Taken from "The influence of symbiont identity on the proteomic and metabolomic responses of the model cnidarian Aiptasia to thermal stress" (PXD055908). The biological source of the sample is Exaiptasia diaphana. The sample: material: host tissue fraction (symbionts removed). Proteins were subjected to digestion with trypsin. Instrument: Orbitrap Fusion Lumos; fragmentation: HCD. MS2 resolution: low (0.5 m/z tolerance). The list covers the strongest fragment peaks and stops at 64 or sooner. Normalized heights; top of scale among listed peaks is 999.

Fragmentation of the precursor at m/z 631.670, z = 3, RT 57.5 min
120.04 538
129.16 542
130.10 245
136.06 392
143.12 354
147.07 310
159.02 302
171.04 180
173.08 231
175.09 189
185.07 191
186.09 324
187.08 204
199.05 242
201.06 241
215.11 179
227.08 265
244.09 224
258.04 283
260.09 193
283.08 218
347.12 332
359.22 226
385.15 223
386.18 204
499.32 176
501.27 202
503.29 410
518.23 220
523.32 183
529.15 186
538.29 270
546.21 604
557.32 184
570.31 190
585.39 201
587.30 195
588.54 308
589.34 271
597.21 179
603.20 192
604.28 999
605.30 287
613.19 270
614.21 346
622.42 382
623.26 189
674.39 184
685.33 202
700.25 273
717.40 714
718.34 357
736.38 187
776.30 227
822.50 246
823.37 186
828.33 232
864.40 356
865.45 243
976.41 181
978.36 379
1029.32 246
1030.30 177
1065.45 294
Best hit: [Carbamidomethyl]-KLSC[Carbamidomethyl]PGQSNFLTGVSIK (moderate); alternatively K[Carbamidomethyl]LSC[Carbamidomethyl]PGQSNFLTGVSIK (very weak)
Protein match: Vitelline membrane outer layer protein 1 homolog (A0A913WQK0)
Protein positions: 103-119
Precursor neutral mass: 1891.988 Da
Fragment ions under the best match: 120.04 -> imm. F | 147.07 -> y1 | 186.09 -> b1 | 260.09 -> y2 | 347.12 -> y3 | 359.22 -> y7++ | 503.29 -> y5 | 518.23 -> a4 | 529.15 -> b4-NH3 | 546.21 -> b4 | 587.30 -> y6-NH3 | 588.54 -> b10++ or y11-H2O++ | 597.21 -> y11++ | 604.28 -> y6 | 605.30 -> y6 isotope | 674.39 -> y13++ | 700.25 -> b6 | 717.40 -> y7 | 718.34 -> y7 isotope | 828.33 -> b7 | 864.40 -> y8 | 865.45 -> y8 isotope | 978.36 -> y9 | 1029.32 -> b9 | 1030.30 -> b9 isotope | 1065.45 -> y10